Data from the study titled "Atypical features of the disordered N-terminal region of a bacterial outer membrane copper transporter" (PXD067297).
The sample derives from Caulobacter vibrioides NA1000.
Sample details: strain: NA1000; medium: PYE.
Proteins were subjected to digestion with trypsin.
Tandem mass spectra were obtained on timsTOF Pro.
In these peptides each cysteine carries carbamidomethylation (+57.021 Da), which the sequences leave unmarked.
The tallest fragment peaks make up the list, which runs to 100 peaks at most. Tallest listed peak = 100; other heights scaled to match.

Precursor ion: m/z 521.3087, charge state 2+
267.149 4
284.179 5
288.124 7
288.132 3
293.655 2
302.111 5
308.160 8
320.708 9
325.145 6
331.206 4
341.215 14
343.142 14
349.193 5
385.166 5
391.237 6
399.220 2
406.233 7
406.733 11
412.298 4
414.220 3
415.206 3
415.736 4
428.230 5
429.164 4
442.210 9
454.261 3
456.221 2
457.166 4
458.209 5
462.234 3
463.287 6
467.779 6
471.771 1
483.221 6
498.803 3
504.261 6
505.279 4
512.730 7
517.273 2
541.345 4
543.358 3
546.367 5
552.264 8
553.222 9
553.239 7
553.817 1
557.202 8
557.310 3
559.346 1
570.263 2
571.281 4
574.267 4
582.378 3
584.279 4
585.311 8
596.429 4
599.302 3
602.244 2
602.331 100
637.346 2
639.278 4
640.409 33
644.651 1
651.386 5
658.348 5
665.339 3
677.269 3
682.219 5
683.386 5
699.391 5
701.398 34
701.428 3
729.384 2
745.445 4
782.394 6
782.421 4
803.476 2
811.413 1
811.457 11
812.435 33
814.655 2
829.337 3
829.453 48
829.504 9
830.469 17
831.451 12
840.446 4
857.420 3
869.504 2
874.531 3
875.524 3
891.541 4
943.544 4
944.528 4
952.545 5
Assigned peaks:
602.331 y5
829.453 y7
701.398 y6
812.435 y7-NH3
341.215 b3
343.142 internal-PNM
442.210 internal-VPNM
585.311 y5-NH3
391.237 y3
651.386 b6
505.279 y4
782.421 b7
471.771 y8++
Rank 1: VIQVPNMLK
Match confidence: 0.99
PTMs: none
Calculated monoisotopic mass: 1040.6052 Da
Error: -2.3 ppm
Bonds covered: 7 of 8
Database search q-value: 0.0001
Source protein: Hpt domain-containing protein (CCNA_01278, A0A0H3C6Y4)
Protein positions: 9-17
Species: Caulobacter vibrioides
Neutral mass: 1040.603 Da